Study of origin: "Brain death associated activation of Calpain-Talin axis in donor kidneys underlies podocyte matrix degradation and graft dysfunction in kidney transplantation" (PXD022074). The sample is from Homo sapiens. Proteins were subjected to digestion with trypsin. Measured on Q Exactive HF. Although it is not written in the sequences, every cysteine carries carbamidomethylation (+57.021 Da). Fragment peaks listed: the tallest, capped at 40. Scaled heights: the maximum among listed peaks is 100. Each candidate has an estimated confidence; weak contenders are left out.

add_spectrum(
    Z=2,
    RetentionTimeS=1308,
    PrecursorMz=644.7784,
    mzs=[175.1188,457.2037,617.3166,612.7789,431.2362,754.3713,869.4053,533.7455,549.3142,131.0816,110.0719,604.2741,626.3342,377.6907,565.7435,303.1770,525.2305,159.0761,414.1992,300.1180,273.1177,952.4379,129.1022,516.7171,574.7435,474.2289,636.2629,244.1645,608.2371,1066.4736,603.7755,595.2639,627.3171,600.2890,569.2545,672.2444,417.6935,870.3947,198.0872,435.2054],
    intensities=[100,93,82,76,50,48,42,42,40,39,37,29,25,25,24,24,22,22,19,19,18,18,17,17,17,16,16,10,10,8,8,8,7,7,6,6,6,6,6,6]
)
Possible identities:
1. SANM[+15.9949]DHWQQR	very high, 99%
PTMs: oxidation on M4; Chemical formula: C52H77N19O18S; Error: +0.6 ppm; Intensity explained: 64%; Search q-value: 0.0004; Stretches of unproven order: S1-A2
Ions assigned:
m/z 175.1188: y1
m/z 617.3166: y4
m/z 612.7789: prec-CH4SO²⁺
m/z 431.2362: y3
m/z 754.3713: y5
m/z 869.4053: y6
m/z 533.7455: y8-CH4SO²⁺
m/z 131.0816: a2
m/z 110.0719: imm H
m/z 377.6907: y5²⁺
m/z 565.7435: y8²⁺
m/z 303.1770: y2
m/z 159.0761: b2
m/z 273.1177: b3
m/z 952.4379: y7-CH4SO
m/z 636.2629: prec-NH3²⁺
m/z 600.2890: y4-NH3
m/z 672.2444: b6
m/z 435.2054: y6²⁺